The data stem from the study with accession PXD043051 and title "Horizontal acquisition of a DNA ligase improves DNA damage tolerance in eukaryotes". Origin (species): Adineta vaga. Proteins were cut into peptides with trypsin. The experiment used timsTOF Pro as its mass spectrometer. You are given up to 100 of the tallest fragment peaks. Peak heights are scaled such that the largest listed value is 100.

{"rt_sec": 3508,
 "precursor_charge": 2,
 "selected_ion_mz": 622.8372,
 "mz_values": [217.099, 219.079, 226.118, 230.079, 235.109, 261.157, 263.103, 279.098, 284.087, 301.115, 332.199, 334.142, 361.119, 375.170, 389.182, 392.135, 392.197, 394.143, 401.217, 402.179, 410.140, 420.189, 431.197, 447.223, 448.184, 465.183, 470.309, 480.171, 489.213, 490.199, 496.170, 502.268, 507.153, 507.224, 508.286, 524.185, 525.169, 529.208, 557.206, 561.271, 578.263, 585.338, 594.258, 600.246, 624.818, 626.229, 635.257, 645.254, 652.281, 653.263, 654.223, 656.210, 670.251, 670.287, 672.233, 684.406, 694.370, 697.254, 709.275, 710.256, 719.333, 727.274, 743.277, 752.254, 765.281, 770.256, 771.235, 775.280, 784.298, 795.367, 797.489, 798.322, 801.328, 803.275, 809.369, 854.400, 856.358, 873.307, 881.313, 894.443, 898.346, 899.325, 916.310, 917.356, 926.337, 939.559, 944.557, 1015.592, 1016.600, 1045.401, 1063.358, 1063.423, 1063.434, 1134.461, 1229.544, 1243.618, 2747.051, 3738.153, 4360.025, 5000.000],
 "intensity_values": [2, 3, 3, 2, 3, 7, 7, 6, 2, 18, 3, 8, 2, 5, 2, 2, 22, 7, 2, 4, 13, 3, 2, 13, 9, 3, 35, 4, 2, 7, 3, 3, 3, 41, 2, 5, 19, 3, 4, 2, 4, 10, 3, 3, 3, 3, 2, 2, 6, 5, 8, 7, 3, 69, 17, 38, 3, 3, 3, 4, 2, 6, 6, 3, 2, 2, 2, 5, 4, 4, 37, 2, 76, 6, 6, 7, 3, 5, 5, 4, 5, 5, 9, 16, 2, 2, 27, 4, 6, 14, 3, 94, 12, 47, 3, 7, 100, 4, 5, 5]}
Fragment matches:
470.309	y4
585.338	y5 +D
684.406	y6 +V
797.489	y7 +I
944.557	y8 +F
1015.592	y9 +A
230.079	b2 +ND
301.115	b3 +A
448.184	b4 +F
561.271	b5 +I
284.087	b3-NH3
854.400	b8-H2O
420.189	a4
Sequence: NDAFIVDPVVR
Assignment confidence: 99%
PTMs: none
Formula: C56H89N15O17
Monoisotopic mass: 1243.6561 Da
Intensity explained: 19%
Bonds covered: 6 of 10
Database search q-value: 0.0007
Precursor neutral mass: 1243.660 Da